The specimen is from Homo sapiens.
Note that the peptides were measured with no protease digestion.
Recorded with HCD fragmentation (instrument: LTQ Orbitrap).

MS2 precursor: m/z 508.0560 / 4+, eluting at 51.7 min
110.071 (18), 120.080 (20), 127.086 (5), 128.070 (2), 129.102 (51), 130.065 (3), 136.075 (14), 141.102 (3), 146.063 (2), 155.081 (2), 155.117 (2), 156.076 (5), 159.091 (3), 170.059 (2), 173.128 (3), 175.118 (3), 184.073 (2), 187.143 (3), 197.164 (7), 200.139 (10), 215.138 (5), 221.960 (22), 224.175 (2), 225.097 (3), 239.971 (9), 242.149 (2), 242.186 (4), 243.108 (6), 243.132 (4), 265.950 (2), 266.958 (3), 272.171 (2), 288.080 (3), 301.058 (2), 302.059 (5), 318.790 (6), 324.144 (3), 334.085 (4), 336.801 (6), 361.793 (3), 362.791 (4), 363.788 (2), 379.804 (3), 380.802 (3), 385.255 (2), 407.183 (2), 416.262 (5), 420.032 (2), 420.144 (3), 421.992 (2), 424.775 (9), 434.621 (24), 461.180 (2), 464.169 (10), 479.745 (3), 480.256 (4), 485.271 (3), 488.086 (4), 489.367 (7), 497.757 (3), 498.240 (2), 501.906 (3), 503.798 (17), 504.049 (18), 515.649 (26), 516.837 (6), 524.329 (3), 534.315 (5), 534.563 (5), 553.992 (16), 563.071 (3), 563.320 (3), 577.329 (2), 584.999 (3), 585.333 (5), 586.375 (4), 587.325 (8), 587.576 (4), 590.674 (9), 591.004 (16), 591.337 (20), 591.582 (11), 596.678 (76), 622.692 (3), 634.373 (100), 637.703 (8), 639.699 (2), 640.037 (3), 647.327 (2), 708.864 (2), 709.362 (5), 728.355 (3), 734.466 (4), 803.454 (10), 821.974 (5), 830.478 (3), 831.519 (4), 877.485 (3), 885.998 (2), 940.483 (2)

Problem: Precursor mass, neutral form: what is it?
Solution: Take the m/z, subtract 1.00728, multiply what remains by 4, and you get 2028.195 Da.

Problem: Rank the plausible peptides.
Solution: KLQDNELRALPPLRLPR, 0.99

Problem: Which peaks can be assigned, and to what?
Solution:
175.118,y1
215.138,int EL-CO
224.175,b2-H2O
242.149,int LQ
242.186,b2
243.132,int EL
272.171,y2
385.255,y3
416.262,y7-NH3++
424.775,y7++
434.621,y11+++
485.271,b4
503.798,precursor-NH3++++
504.049,precursor-NH3++++ M+1
515.649,y13+++
516.837,y9++
524.329,y4-NH3
553.992,y14+++
586.375,y10-NH3++
591.337,b10++
596.678,y15+++
634.373,y16+++
728.355,b6
734.466,y6-NH3
821.974,y14-NH3++
830.478,y14++
831.519,y7-NH3
885.998,y15-NH3++

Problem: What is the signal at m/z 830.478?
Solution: m/z 830.478 is assigned as y14++, that is, the last 14 residues (DNELRALPPLRLPR), charge 2+.

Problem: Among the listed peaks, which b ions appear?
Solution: b2, b4, b6 and b10.